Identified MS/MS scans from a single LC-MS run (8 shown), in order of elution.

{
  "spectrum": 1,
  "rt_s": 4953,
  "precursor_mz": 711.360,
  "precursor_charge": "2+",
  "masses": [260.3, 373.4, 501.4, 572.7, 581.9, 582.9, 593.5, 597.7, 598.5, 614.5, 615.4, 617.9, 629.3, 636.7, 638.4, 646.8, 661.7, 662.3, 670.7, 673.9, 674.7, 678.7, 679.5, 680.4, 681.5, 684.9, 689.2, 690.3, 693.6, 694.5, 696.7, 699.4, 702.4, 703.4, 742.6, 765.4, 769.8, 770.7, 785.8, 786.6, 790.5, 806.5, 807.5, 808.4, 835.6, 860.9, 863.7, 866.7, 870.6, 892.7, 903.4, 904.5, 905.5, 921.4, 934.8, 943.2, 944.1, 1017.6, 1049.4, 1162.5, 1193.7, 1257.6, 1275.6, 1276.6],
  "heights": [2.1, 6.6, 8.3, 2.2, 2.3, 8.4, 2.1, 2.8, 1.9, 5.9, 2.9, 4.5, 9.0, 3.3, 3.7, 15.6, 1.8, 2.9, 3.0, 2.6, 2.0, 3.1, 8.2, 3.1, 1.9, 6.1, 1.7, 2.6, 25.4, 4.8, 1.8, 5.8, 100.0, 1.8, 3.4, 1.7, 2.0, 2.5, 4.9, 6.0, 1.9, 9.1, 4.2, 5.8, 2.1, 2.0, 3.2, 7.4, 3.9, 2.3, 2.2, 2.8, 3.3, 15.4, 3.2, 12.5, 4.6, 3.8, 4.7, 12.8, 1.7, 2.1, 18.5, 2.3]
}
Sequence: [+42.0106]-SQM[+15.9949]M[+15.9949]QQLQLLK, firm
PTMs: acetylation on the N-terminus, oxidation on M3 and oxidation on M4
Calculated monoisotopic mass: 1420.7054 Da
Measured neutral mass: 1420.705 Da
Assigned peaks: [(260.3, "y2"), (373.4, "y3"), (501.4, "y4"), (582.9, "y9++"), (614.5, "y5"), (615.4, "y5 13C"), (646.8, "y10++"), (662.3, "b5-H2O"), (702.4, "p-H2O++"), (742.6, "y6"), (808.4, "b6"), (870.6, "y7"), (903.4, "b7-H2O"), (904.5, "b7-NH3"), (921.4, "b7"), (1017.6, "y8"), (1049.4, "b8"), (1162.5, "b9"), (1257.6, "b10-H2O"), (1275.6, "b10"), (1276.6, "b10 13C")]

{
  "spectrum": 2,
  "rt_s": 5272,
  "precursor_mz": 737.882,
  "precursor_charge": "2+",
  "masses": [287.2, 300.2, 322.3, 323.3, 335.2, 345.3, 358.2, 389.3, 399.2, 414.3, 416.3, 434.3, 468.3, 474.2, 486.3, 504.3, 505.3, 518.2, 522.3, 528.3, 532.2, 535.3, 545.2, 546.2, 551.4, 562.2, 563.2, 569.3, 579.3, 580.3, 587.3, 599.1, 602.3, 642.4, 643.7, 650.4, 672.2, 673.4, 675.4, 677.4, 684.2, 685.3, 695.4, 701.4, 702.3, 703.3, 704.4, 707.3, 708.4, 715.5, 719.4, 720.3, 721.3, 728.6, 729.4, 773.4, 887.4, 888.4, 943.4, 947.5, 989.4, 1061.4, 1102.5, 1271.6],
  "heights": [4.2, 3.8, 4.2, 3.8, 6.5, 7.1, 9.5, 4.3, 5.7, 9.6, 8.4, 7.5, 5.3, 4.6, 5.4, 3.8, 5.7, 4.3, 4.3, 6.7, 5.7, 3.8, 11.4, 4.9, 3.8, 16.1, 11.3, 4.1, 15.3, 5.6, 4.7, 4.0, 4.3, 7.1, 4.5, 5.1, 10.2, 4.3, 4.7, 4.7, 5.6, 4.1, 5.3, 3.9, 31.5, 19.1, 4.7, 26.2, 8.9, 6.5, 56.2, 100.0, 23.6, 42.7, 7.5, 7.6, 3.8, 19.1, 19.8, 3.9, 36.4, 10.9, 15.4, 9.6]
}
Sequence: TSALLTDMNNPIGK, firm
PTMs: none
Calculated monoisotopic mass: 1473.7497 Da
Measured neutral mass: 1473.749 Da
Assigned peaks: [(300.2, "y3-NH3"), (345.3, "a4"), (414.3, "y4"), (468.3, "b5-H2O"), (486.3, "b5"), (528.3, "y5"), (569.3, "b6-H2O"), (587.3, "b6"), (642.4, "y6"), (702.3, "b7"), (728.6, "p-H2O++"), (773.4, "y7"), (888.4, "y8"), (947.5, "b9"), (989.4, "y9"), (1061.4, "b10"), (1102.5, "y10"), (1271.6, "b12")]

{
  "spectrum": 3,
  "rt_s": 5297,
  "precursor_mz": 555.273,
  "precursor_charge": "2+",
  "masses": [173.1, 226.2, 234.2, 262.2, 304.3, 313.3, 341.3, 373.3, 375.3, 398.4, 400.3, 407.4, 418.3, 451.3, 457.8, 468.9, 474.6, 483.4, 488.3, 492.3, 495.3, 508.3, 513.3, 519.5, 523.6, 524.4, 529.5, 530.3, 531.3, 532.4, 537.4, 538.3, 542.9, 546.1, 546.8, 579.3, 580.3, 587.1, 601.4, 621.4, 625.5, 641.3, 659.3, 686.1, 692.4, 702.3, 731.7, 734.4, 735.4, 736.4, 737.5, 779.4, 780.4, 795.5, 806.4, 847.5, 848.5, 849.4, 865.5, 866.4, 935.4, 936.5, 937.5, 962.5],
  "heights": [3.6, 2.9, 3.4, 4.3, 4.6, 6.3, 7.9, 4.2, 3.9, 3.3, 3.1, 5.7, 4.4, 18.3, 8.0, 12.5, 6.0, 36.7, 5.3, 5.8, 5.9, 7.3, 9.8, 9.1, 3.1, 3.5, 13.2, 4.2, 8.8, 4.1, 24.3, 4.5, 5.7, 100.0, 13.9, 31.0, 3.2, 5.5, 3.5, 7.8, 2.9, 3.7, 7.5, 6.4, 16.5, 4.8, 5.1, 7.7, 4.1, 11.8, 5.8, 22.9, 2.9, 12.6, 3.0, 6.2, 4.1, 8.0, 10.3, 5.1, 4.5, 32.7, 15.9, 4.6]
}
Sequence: GSWSLQFER, firm
PTMs: none
Calculated monoisotopic mass: 1108.5302 Da
Measured neutral mass: 1108.531 Da
Assigned peaks: [(304.3, "y2"), (400.3, "b4-H2O"), (418.3, "b4"), (451.3, "y3"), (483.4, "y7++"), (513.3, "b5-H2O"), (531.3, "b5"), (532.4, "b5 13C"), (546.1, "p-H2O++"), (579.3, "y4"), (580.3, "y4 13C"), (641.3, "b6-H2O"), (659.3, "b6"), (692.4, "y5"), (779.4, "y6"), (780.4, "y6 13C"), (806.4, "b7"), (935.4, "b8")]

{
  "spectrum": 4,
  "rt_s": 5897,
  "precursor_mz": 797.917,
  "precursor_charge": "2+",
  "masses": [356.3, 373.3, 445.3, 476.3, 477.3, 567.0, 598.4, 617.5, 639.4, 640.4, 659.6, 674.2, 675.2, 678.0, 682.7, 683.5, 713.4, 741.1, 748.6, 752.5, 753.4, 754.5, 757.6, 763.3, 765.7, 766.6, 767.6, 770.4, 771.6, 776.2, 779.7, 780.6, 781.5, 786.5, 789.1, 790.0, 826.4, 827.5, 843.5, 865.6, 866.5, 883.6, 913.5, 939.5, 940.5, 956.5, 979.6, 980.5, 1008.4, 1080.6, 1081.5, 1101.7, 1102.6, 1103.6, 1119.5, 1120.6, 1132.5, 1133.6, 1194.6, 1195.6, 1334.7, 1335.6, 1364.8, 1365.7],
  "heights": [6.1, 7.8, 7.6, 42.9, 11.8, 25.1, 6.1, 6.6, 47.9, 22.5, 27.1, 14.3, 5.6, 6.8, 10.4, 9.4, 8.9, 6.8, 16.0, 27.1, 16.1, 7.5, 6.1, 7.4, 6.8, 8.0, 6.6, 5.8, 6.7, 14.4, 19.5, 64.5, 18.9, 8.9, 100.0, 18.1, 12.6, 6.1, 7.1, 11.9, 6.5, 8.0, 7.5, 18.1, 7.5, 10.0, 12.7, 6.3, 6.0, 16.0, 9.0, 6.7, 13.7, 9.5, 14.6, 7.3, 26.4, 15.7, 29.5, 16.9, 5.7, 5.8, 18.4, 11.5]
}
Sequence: VMGLNTNLLYSQNK, firm
PTMs: none
Calculated monoisotopic mass: 1593.8185 Da
Measured neutral mass: 1593.819 Da
Assigned peaks: [(373.3, "a4"), (476.3, "y4"), (477.3, "y4 13C"), (598.4, "b6-H2O"), (639.4, "y5"), (640.4, "y5 13C"), (713.4, "b7-NH3"), (748.6, "y13++"), (752.5, "y6"), (753.4, "y6 13C"), (789.1, "p-H2O++"), (826.4, "b8-NH3"), (827.5, "b8-NH3 13C"), (843.5, "b8"), (865.6, "y7"), (866.5, "y7 13C"), (939.5, "b9-NH3"), (940.5, "b9-NH3 13C"), (956.5, "b9"), (979.6, "y8"), (980.5, "y8 13C"), (1080.6, "y9"), (1081.5, "y9 13C"), (1101.7, "b10-H2O"), (1102.6, "b10-NH3"), (1103.6, "b10-NH3 13C"), (1119.5, "b10"), (1120.6, "b10 13C"), (1194.6, "y10"), (1195.6, "y10 13C"), (1334.7, "b12"), (1335.6, "b12 13C"), (1364.8, "y12"), (1365.7, "y12 13C")]

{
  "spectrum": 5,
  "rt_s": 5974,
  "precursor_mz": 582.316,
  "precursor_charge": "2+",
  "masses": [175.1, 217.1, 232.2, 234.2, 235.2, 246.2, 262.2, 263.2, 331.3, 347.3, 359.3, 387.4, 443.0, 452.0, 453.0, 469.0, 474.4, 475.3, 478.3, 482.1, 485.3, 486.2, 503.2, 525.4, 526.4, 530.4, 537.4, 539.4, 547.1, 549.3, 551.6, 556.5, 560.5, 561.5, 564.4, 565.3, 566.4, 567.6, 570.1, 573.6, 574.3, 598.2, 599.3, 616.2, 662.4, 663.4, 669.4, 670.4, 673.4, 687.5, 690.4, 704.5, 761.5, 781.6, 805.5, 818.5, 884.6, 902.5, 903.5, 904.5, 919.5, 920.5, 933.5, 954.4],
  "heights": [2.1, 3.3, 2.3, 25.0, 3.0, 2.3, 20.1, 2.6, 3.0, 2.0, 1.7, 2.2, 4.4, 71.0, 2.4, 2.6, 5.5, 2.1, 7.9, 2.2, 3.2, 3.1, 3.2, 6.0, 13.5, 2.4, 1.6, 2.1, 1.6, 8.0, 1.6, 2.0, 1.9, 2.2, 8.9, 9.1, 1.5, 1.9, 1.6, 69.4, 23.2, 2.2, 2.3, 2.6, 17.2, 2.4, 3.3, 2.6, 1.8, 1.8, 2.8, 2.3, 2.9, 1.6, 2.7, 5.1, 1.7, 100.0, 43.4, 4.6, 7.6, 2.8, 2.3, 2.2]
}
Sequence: NFPTMVSVLR, firm
PTMs: none
Calculated monoisotopic mass: 1162.6169 Da
Measured neutral mass: 1162.617 Da
Assigned peaks: [(175.1, "y1"), (234.2, "a2"), (262.2, "b2"), (331.3, "a3"), (387.4, "y3"), (452.0, "y8++"), (474.4, "y4"), (475.3, "y4 13C"), (556.5, "y5-NH3"), (573.6, "p-H2O++"), (574.3, "b5-NH3"), (662.4, "a6"), (690.4, "b6"), (704.5, "y6"), (805.5, "y7"), (902.5, "y8"), (903.5, "y8 13C")]

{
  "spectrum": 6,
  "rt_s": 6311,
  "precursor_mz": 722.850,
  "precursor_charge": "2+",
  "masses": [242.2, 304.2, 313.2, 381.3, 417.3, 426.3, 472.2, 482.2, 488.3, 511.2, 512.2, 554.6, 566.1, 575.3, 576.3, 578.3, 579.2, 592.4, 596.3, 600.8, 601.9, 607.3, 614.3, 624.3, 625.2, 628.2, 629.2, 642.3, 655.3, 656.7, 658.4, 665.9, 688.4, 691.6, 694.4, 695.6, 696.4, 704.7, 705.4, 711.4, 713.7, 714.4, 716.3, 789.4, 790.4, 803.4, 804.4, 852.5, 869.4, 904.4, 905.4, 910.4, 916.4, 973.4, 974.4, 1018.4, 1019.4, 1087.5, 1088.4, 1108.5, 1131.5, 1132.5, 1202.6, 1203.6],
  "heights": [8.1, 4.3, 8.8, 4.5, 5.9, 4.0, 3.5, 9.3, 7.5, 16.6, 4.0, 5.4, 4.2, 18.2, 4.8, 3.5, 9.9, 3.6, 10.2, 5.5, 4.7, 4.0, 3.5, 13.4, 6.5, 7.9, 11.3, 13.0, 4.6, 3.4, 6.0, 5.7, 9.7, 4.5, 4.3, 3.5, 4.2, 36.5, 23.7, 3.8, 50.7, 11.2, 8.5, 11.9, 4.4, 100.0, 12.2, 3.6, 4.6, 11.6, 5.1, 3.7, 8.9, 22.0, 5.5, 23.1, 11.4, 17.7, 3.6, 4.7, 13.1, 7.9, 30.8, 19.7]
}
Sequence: EDINGISSFTFSK, firm
PTMs: none
Calculated monoisotopic mass: 1443.6882 Da
Measured neutral mass: 1443.685 Da
Assigned peaks: [(472.2, "b4"), (482.2, "y4"), (511.2, "b5-H2O"), (600.8, "y11++"), (614.3, "a6"), (624.3, "b6-H2O"), (629.2, "y5"), (642.3, "b6"), (658.4, "y12++"), (711.4, "b7-H2O"), (713.7, "p-H2O++"), (716.3, "y6"), (803.4, "y7"), (804.4, "y7 13C"), (916.4, "y8"), (973.4, "y9"), (974.4, "y9 13C"), (1087.5, "y10"), (1088.4, "y10 13C")]

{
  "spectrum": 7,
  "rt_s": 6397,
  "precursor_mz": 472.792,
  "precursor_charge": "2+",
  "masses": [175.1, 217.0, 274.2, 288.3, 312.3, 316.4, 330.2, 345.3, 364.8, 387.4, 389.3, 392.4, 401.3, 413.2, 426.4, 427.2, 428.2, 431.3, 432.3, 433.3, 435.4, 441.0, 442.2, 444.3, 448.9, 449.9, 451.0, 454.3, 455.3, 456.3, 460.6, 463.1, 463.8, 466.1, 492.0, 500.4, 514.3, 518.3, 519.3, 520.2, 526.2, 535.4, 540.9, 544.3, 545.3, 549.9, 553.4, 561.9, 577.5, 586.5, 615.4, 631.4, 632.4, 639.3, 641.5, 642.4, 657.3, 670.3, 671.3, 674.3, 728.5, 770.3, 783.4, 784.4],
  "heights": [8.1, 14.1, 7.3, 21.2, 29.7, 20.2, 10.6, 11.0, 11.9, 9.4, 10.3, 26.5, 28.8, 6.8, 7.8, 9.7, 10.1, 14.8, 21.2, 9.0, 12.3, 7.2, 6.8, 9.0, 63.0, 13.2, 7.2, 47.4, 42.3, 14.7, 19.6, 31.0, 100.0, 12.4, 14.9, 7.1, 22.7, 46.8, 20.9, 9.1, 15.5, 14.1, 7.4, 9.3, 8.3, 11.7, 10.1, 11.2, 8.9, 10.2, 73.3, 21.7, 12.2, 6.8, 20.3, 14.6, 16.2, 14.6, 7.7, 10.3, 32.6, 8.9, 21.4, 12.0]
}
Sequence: DTITLLLR, firm
PTMs: none
Calculated monoisotopic mass: 943.5702 Da
Measured neutral mass: 943.569 Da
Assigned peaks: [(175.1, "y1"), (217.0, "b2"), (288.3, "y2"), (312.3, "b3-H2O"), (330.2, "b3"), (364.8, "y6++"), (401.3, "y3"), (413.2, "b4-H2O"), (431.3, "b4"), (463.8, "p-H2O++"), (514.3, "y4"), (544.3, "b5"), (615.4, "y5"), (639.3, "b6-H2O"), (657.3, "b6"), (728.5, "y6"), (770.3, "b7")]

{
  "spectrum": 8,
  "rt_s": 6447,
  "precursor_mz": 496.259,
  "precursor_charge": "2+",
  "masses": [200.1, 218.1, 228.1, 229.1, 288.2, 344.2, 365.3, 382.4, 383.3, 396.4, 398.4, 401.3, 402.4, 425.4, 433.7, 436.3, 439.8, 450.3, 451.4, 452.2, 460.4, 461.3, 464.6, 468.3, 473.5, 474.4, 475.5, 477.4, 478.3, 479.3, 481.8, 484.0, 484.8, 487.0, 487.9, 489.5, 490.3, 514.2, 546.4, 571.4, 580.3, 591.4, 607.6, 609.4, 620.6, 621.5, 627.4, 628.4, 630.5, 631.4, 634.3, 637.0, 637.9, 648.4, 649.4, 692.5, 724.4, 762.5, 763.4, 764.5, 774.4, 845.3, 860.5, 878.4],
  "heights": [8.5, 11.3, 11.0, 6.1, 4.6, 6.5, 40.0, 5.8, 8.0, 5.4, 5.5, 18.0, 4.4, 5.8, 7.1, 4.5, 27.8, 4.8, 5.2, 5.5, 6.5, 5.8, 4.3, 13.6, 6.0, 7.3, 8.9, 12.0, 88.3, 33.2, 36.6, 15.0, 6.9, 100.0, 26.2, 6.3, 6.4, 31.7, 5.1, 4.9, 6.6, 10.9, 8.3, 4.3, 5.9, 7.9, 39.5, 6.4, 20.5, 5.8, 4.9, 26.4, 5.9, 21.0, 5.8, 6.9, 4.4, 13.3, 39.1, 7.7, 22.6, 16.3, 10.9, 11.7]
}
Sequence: [+42.0106]-ADDGILFAK, firm
PTMs: acetylation on the N-terminus
Calculated monoisotopic mass: 990.5022 Da
Measured neutral mass: 990.503 Da
Assigned peaks: [(200.1, "y2-H2O"), (218.1, "y2"), (229.1, "b2"), (344.2, "b3"), (365.3, "y3"), (382.4, "y7++"), (401.3, "b4"), (402.4, "b4 13C"), (439.8, "y8++"), (478.3, "y4"), (479.3, "y4 13C"), (487.0, "p-H2O++"), (514.2, "b5"), (591.4, "y5"), (609.4, "b6-H2O"), (627.4, "b6"), (628.4, "b6 13C"), (648.4, "y6"), (649.4, "y6 13C"), (763.4, "y7"), (764.5, "y7 13C"), (774.4, "b7"), (845.3, "b8"), (860.5, "y8-H2O"), (878.4, "y8")]

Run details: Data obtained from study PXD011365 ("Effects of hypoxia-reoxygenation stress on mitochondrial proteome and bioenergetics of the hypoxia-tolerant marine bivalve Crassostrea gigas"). Taxonomy: Magallana gigas. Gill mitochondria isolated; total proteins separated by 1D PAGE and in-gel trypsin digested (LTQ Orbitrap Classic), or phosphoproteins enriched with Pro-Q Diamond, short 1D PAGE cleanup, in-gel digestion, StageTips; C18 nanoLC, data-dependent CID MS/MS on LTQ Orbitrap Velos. Sample conditions: material: gill mitochondria; extract: phosphoprotein-enriched mitochondrial proteins. Digestion was done with trypsin. Tandem mass spectra were obtained by CID. Fragments were measured at unit resolution, so match them within 0.5 m/z.